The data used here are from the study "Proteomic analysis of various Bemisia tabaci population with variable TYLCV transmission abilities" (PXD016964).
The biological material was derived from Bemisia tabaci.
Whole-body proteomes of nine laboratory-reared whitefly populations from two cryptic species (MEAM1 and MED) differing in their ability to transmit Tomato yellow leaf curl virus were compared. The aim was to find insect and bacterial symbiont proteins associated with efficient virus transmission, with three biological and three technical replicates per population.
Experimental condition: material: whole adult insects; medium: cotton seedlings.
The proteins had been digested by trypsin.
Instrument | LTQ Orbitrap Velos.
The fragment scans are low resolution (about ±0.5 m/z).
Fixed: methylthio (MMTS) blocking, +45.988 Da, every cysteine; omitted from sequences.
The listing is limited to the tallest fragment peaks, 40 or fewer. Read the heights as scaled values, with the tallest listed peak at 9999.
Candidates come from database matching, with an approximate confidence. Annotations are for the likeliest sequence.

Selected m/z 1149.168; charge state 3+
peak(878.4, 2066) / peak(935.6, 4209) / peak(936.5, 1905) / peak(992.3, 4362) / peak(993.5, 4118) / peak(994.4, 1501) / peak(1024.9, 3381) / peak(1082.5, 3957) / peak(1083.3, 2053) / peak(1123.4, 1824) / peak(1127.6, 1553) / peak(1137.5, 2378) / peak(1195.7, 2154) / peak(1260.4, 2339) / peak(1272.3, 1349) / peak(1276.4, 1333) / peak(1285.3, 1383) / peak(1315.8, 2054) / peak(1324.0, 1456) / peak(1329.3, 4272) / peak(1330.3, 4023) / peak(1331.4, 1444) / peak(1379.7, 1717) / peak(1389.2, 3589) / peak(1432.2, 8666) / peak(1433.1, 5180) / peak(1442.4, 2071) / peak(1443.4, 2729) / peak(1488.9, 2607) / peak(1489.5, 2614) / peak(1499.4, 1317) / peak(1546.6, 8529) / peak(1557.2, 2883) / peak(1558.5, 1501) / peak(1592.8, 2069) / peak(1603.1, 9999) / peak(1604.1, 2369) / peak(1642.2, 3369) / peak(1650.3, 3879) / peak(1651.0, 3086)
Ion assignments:
- y7, 878.4
- y9, 992.3
- y10, 1123.4
- y11, 1272.3
- y12, 1329.3
- y13, 1442.4
- y18^2, 1024.9
- y19^2, 1082.5
- y21^2, 1195.7
- y22^2, 1260.4
- y23^2, 1324.0
- y25^2, 1432.2
- y26^2, 1488.9
- y28^2, 1603.1
- b13, 1546.6
- b25^2, 1443.4
- b29^2, 1650.3
- b12-H2O or y24-H2O^2, 1379.7
- y12+i, 1330.3
Ranked matches: {"QLIDLSEQELLDCDKVDLGCMGGWMEDAVK": 0.90}
PTMs: only the fixed ones
Formula: C144H233N35O50S6
Theoretical neutral mass: 3444.5090 Da
Bonds covered: 17 of 29
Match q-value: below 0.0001
Taxon: Bemisia tabaci
Stretches of unproven order: Q1-L2, I3-D4, S6-E7, D14-D17, W24-M25, E26-V29